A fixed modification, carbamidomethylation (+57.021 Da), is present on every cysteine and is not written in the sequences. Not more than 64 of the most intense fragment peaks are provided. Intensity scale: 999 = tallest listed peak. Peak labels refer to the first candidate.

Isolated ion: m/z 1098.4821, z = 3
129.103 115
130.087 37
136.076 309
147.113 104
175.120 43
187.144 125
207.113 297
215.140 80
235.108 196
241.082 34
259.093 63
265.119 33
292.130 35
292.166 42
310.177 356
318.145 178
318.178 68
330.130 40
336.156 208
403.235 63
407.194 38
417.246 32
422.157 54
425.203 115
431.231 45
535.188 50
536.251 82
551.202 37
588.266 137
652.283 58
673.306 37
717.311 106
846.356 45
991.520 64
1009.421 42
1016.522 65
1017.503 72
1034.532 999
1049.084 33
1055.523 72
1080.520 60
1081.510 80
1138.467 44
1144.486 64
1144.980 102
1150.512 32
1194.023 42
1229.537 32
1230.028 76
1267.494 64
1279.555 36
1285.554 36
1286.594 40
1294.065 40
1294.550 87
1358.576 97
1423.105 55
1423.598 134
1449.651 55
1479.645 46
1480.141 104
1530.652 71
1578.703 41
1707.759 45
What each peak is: 310.177 is y_2 | 136.076 is immonium Y | 207.113 is a_2 | 336.156 is b_3 | 235.108 is b_2 | 318.145 is b_3-H2O | 588.266 is y_4 | 1423.598 is y_22 2+ isotope | 187.144 is internal-TL-CO | 129.103 is y_1-H2O | 425.203 is y_3 | 717.311 is y_5 | 147.113 is y_1 | 1480.141 is y_23 2+ isotope | 1144.980 is y_17 2+ isotope | 1358.576 is y_21 2+ | 215.140 is internal-TL | 1267.494 is y_9 | 1144.486 is y_17 2+ | 259.093 is internal-EE | 1423.105 is y_22 2+ | 422.157 is internal-EEY | 1479.645 is y_23 2+ | 846.356 is y_6 | 431.231 is b_4-H2O | 1138.467 is y_8 | 292.166 is y_2-H2O | 1194.023 is y_18 2+ | 1009.421 is y_7 | 330.130 is internal-EEA | 1294.065 is y_20 2+ | 407.194 is y_3-H2O | 551.202 is internal-EEEY | 130.087 is y_1-NH3 | 1285.554 is y_20-NH3 2+ | 241.082 is internal-EE-H2O | 265.119 is internal-YT | 1229.537 is y_19 2+
Call: AYTLEEEAVSVQREEEYEEYEEYDYK
Probability correct: 0.99
PTMs: none
Formula: C145H205N31O57
Calculated mass: 3292.4096 Da
Precursor mass error: +4.5 ppm
Share of listed intensity explained: 61%
Bond coverage: 17 of 25
Species: Homo sapiens

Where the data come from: The sample is from Homo sapiens. The sample: clinical group: histologically normal; time: fetal; material: heart; extract: basic reversed-phase peptide fractionation; method: basic reversed-phase fractionation, LTQ Orbitrap Elite; fraction: 01. Digest: trypsin. The peptide ions were fragmented by HCD.